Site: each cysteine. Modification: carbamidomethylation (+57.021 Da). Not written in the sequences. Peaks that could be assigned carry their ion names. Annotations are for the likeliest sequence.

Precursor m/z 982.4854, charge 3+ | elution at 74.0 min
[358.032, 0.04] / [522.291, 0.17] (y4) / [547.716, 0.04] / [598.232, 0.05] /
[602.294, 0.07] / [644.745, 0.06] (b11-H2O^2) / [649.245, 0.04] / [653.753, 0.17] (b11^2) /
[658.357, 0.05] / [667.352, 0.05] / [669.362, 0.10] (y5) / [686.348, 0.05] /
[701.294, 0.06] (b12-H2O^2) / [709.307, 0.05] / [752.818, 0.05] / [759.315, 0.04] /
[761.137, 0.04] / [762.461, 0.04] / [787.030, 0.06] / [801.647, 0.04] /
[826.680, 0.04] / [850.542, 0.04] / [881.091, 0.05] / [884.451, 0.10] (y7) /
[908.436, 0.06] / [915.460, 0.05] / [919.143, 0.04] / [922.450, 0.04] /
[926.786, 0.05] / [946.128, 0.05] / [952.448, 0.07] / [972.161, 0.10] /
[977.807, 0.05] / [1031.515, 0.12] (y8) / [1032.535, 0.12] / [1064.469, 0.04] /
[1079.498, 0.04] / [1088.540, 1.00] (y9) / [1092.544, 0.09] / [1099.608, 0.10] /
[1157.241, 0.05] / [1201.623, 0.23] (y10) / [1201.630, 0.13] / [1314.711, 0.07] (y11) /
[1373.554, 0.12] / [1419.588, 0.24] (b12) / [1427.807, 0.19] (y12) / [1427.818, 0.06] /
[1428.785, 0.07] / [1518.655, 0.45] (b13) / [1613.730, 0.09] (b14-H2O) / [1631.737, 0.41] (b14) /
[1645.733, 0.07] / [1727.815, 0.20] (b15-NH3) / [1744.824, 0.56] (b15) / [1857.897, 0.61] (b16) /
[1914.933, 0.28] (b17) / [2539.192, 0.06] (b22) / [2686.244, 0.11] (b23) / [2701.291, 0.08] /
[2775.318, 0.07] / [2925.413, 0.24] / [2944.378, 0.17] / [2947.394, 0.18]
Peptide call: TASDDRECENQLVLLLGFNTFDFIK, very strong, 99%
Molecular formula: C130H201N33O43S | Matched intensity: 64% | Bond coverage: 12 of 24 | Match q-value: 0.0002 | Source protein: U5 small nuclear ribonucleoprotein 200 kDa helicase (SNRNP200, O75643) | Neutral mass: 2944.434 Da

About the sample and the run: Material from Homo sapiens was analysed. The sample: strain: FreeStyle 293-F; material: cells; treatment: biotinylated GCGR agonist; dose: 1 µM; time: 10 min. The proteins were cleaved with trypsin.